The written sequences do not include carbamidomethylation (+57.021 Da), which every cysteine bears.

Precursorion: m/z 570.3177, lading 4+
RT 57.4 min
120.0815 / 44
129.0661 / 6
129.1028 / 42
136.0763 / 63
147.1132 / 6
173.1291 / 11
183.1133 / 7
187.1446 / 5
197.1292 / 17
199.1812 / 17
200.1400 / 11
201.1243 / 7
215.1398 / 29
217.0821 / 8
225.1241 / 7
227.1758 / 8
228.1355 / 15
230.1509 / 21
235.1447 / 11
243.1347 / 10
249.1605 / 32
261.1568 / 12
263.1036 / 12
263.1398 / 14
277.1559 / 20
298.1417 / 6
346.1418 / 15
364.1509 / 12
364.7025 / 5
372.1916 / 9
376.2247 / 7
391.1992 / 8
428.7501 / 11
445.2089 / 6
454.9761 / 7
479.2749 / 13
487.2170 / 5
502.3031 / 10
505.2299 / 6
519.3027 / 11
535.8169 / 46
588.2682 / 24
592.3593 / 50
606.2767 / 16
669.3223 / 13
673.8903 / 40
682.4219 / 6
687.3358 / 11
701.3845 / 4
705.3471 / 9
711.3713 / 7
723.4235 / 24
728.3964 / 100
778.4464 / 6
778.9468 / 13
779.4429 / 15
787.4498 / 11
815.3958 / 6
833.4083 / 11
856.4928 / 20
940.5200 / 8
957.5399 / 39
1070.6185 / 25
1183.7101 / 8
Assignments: {"y1": 147.11, "y2": 261.16, "y4": 502.30, "y6": 728.40, "y6++": 364.70, "y7": 856.49, "y7++": 428.75, "y8": 957.54, "y8++": 479.27, "y9": 1070.62, "y9++": 535.82, "y10": 1183.71, "y10++": 592.36, "y11++": 673.89, "y12++": 723.42, "y13++": 787.45, "b2": 243.13, "b4": 505.23, "b5": 606.28, "b6": 705.35, "b7": 833.41, "y1-H2O": 129.10, "y6-NH3": 711.37, "y8-NH3": 940.52, "y13-H2O++": 778.45, "y13-NH3++": 778.95, "b2-H2O": 225.12, "b3-H2O": 372.19, "b4-H2O": 487.22, "b5-H2O": 588.27, "b6-H2O": 687.34, "b7-H2O": 815.40, "a2": 215.14, "int. TV-CO": 173.13, "int. TV-H2O": 183.11, "int. II-CO": 199.18, "int. VQ-CO": 200.14, "int. TV": 201.12, "int. DT": 217.08, "int. II": 227.18, "int. VQ": 228.14, "int. TK": 230.15, "int. VY-CO": 235.14, "int. YI-CO": 249.16, "int. FD": 263.10, "int. VY": 263.14, "int. YI": 277.16, "int. FDT-H2O": 346.14, "int. FDT": 364.15, "int. VYI": 376.22, "int. QVY": 391.20, "imm. F": 120.08, "imm. Y": 136.08, "y13-NH3++ M+1": 779.44}
First choice: ELFDTVQVYIITKPELQNK
ID confidence: firm
Formula: C105H168N24O32
Theoretical neutral mass: 2277.2256 Da
Matched intensity: 93%
Bond coverage: 14 of 18
Stretches of unproven order: E1-L2, F3-D4, P14-E15, L16-Q17

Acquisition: The sample under study is from Homo sapiens. The digesting enzyme was trypsin. MS/MS fragmentation: HCD.